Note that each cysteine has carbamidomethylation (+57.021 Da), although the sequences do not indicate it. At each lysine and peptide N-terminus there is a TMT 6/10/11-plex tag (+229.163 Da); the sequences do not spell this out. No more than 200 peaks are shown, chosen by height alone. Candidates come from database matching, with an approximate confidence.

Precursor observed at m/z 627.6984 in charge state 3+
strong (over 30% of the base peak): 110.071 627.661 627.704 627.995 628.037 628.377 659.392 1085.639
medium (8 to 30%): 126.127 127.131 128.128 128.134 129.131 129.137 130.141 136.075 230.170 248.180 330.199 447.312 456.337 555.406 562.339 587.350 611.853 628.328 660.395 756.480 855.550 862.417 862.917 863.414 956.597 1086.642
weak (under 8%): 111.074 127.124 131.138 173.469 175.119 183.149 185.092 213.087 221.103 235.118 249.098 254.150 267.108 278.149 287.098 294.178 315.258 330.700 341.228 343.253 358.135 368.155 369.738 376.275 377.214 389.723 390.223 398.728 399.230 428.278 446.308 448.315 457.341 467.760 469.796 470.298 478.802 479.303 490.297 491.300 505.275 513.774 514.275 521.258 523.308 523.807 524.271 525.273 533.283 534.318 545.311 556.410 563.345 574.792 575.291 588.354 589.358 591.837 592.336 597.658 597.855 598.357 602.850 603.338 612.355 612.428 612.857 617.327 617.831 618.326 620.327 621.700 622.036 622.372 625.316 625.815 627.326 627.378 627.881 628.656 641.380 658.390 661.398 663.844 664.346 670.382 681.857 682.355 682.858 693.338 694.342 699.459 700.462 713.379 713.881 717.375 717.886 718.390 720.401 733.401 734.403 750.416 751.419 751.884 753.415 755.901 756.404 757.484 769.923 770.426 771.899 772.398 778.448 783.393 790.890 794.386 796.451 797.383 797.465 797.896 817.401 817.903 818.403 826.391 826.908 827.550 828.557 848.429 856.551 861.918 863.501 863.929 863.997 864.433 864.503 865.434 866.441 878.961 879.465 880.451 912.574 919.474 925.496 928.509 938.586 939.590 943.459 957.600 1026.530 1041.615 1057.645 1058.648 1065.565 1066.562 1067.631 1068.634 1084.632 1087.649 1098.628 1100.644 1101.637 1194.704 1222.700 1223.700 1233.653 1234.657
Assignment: IIVGSGVTEHPDAK
Posterior probability: 99%
Modifications: only the fixed ones
Chemical formula: C78[13C]8H143N19[15N]2O25
Bonds covered: 13 of 13
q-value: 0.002
Source protein: NADH-ubiquinone oxidoreductase 78 kDa subunit, mitochondrial (CTHT_0005960, G0RYA1)
Location: 487-500
Neutral mass: 1880.073 Da
Cleavage: one end was not made by the enzyme
Stretches of unproven order: none
Peak assignments:
- y1, 376.275
- y2, 447.312
- y3, 562.339
- y4, 659.392
- y4(2+), 330.199
- y5, 796.451
- y5(2+), 398.728
- y6, 925.496
- y7(2+), 513.774
- y11(2+), 663.844
- y12(2+), 713.379
- y13(2+), 769.923
- b1, 343.253
- b2, 456.337
- b3, 555.406
- b4, 612.428
- b5, 699.459
- b6, 756.480
- b7, 855.550
- b8, 956.597
- b9, 1085.639
- b10, 1222.700
- b10(2+), 611.853
- b12(2+), 717.886
- b13(2+), 753.415
- y3-NH3, 545.311
- y4-H2O, 641.380
- y5-H2O(2+), 389.723
- b8-H2O, 938.586
- b9-H2O, 1067.631
- b10-H2O(2+), 602.850
- a1, 315.258
- a7, 827.550
- a9, 1057.645
- a10, 1194.704
- parent-H2O(3+), 621.700
- int PD-CO, 185.092
- int PD, 213.087
- int HP, 235.118
- int EH-H2O, 249.098
- int EH, 267.108
- int TEH, 368.155
- immonium H, 110.071
- whole tag, 230.170
- reporter ion, 126.127
- reporter ion, 127.124
- reporter ion, 127.131
- reporter ion, 128.128
- reporter ion, 128.134
- reporter ion, 129.131
- reporter ion, 129.137
- reporter ion, 130.141
- reporter ion, 131.138
- immonium H iso1, 111.074
- y4(2+) iso1, 330.700
- y5-H2O(2+) iso1, 390.223
- y5(2+) iso1, 399.230
- y2 iso1, 448.315
- b2 iso1, 457.341
- y7(2+) iso1, 514.275
- b3 iso1, 556.410
- y3 iso1, 563.345
- b10(2+) iso1, 612.355
- b10(2+) iso2, 612.857
- parent-H2O(3+) iso1, 622.036
- parent-H2O(3+) iso2, 622.372
- y4 iso1, 660.395
- y4 iso2, 661.398
- y11(2+) iso1, 664.346
- b5 iso1, 700.462
- y12(2+) iso1, 713.881
- b12(2+) iso1, 718.390
- b6 iso1, 757.484
- y13(2+) iso1, 770.426
- a7 iso1, 828.557
- b7 iso1, 856.551
- b8-H2O iso1, 939.590
- b8 iso1, 957.600
- a9 iso1, 1058.648
- b9-H2O iso1, 1068.634
- b9 iso1, 1086.642
- b9 iso2, 1087.649
- b10 iso1, 1223.700

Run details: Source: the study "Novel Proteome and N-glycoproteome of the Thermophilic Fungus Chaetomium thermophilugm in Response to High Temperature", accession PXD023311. Species: Thermochaetoides thermophila. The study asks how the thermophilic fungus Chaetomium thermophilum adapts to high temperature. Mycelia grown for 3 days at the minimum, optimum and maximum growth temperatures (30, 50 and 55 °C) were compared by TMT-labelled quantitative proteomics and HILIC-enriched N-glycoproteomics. Recorded for this sample: strain: CGMCC 3.17990; material: mycelium; medium: CCM medium; time: 3 days growth; temperature: 30, 50 and 55 °C mixed in one TMT set; fraction: 18. Proteolytic enzyme: trypsin. The mass spectrometer used was Q Exactive Plus, with HCD as the fragmentation method.